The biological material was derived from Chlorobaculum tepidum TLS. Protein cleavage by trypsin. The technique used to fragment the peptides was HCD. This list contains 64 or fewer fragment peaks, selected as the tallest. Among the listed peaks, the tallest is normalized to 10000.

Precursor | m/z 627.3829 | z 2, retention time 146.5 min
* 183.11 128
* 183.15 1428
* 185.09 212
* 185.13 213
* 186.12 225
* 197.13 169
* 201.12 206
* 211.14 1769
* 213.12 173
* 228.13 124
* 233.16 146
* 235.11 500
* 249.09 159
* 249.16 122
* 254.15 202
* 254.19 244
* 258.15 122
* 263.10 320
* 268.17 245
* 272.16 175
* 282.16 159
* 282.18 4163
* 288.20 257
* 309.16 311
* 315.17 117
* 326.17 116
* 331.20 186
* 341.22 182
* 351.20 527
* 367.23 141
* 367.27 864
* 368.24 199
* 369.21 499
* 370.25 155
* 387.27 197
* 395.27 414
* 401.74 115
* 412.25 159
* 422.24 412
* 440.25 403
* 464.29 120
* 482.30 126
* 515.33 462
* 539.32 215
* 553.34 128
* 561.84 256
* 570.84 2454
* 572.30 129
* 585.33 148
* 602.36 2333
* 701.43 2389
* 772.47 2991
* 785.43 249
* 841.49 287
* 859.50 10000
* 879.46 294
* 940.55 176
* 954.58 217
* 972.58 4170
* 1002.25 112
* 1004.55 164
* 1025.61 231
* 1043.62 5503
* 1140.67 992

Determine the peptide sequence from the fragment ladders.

Precursor at m/z 627.3829 and 2+, hence neutral mass 1252.751 Da.

y ions in order from the C-terminus, measured from water plus a proton (19.018):
y2 288.20: +269.18 = possibly L/I + R (order not shown)
y3 387.27: +99.07 = V
y4 515.33: +128.06 = Q
y5 602.36: +87.03 = S
y6 701.43: +99.07 = V
y7 772.47: +71.04 = A
y8 859.50: +87.03 = S
y9 972.58: +113.08 = L/I
y10 1043.62: +71.04 = A
y11 1140.67: +97.05 = P
Spacing between the final y ion and MH+: 113.09 = L/I

Starting from a proton (1.007), the b series reads from the N-terminus:
b2 211.14: +210.13 = possibly L/I + P (order not shown)
b3 282.18: +71.04 = A
b4 395.27: +113.09 = L/I
b5 482.30: +87.03 = S
b6 553.34: +71.04 = A

The steps fix LPALSAVSQV<gap 269.18>, where a mass stands for residues that they leave open. L stands for leucine or isoleucine, which have the same mass.

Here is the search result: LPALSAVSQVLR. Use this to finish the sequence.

LR weighs 269.185, for the gap of 269.18.
Its calculated mass is 1252.750 Da, and the precursor gives 1252.751.

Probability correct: 99%
Peaks accounted for: 183.11 is internal LS-H2O, 183.15 is a2, 185.13 is internal AL, 201.12 is internal LS, 211.14 is b2, 228.13 is internal QV, 254.15 is internal ALS-H2O, 254.19 is a3, 258.15 is internal SAV, 272.16 is internal ALS, 282.18 is b3, 288.20 is y2, 315.17 is internal VSQ, 341.22 is internal QVL, 367.27 is a4, 369.21 is internal PALS, 370.25 is y3-NH3, 387.27 is y3, 395.27 is b4, 440.25 is internal PALSA, 464.29 is b5-H2O, 482.30 is b5, 515.33 is y4, 539.32 is internal PALSAV, 553.34 is b6, 561.84 is y11-H2O^2+, 570.84 is y11^2+, 585.33 is y5-NH3, 602.36 is y5, 701.43 is y6, 772.47 is y7, 841.49 is y8-H2O, 859.50 is y8, 954.58 is y9-H2O, 972.58 is y9, 1025.61 is y10-H2O, 1043.62 is y10, 1140.67 is y11